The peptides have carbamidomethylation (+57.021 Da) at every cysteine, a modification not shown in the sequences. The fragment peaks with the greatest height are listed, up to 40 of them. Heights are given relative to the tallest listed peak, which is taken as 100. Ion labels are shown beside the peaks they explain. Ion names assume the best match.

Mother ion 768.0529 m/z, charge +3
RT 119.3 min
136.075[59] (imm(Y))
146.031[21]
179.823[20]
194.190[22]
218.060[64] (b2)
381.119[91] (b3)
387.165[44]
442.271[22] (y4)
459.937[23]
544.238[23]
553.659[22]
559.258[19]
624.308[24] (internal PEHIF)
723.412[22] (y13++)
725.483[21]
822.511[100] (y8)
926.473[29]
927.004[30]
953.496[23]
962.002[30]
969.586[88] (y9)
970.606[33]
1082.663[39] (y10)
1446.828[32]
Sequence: CGYAGSNFPEHIFPALVGRPI (confidence 90%)
Bonds covered: 7 of 20 | Neutral mass: 2301.137 Da | Order not fixed by the main ion series: C1-G2, A4-F8, P9-H11, P14-V17, G18-I21

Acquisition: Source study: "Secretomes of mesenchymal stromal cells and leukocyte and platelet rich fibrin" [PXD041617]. Taxon: Homo sapiens. Conditions of this sample: material: L-PRF conditioned medium; extract: conditioned medium, 3 kDa ultrafiltration. Protease for the digest: trypsin. How were the spectra acquired? On LTQ Orbitrap Elite, using HCD.